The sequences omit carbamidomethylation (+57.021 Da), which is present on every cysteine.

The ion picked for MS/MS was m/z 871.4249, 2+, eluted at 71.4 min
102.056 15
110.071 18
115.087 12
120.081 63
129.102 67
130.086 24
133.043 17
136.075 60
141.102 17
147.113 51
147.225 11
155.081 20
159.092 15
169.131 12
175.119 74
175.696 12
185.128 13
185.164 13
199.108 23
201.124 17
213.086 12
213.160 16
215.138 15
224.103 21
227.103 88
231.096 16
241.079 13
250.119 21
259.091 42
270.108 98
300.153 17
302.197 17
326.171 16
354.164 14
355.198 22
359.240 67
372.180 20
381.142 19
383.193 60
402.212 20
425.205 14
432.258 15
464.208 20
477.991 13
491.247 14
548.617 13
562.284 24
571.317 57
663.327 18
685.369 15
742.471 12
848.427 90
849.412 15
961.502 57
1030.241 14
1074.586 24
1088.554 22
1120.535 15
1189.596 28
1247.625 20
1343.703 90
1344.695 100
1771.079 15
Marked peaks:
ion	m/z
imm(E)	102.056
imm(Y)	136.075
y1	175.119
b3	270.108
DLA internal	300.153
PDL internal	326.171
y3	359.240
b4-H2O	381.142
PGDL internal	383.193
y5	571.317
y6	685.369
y7	848.427
y8	961.502
y9	1074.586
y12	1343.703
y12 13C	1344.695
Potential peptides:
* DGPEPGDLIYNPDLAR [high]
Precursor error: +1.9 ppm
Matched intensity: 46%
Bonds covered: 9 of 15
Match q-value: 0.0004
Neutral mass: 1740.835 Da
Order not shown by the fragments: D1-P3, P5-D7, P12-D13, L14-A15

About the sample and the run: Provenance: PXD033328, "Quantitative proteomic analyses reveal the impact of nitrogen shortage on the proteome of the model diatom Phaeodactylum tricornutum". The analysed material came from Phaeodactylum tricornutum. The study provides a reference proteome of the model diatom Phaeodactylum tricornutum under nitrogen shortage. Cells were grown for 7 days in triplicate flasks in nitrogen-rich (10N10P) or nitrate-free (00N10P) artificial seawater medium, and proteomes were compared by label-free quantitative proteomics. 20 µg protein stacked in NuPAGE gel, in-gel trypsin digestion, tip-based strong cation exchange into 4 fractions, C18 desalting; nanoLC (Reprosil C18, 140 min gradient) on Q Exactive HF, data-dependent MS/MS. Sample details: strain: Pt1 CCMP2561; material: cells; time: 7 days. The enzyme used for digestion was trypsin. Fragmentation was carried out by HCD, with Q Exactive HF as the instrument.